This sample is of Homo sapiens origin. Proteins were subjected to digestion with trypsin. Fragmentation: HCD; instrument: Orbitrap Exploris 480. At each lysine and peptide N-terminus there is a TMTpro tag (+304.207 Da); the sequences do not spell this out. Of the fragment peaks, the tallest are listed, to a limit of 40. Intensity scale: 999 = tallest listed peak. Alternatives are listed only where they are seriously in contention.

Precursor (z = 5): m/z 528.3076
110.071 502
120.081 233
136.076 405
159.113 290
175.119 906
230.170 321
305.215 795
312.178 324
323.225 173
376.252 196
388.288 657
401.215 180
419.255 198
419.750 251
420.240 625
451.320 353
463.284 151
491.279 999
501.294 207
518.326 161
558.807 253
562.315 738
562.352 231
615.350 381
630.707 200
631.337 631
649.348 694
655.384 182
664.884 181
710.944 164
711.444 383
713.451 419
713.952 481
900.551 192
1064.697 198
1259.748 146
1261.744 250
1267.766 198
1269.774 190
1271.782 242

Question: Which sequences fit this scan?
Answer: DAASVEKVLDQKEHR (99%)

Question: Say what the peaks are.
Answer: imm. H = 110.071, y1 = 175.119, whole tag = 305.215, y2 = 312.178, b1 = 420.240, a2 = 463.284, b2 = 491.279, y5^2 = 501.294, y6^2 = 558.807, b3 = 562.315, internal EK = 562.352, y7^2 = 615.350, y10^3 = 630.707, b4-18 = 631.337, b4 = 649.348, b7^2 = 655.384, y8^2 = 664.884

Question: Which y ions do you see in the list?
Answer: y1, y2, y5, y6, y7, y8 and y10.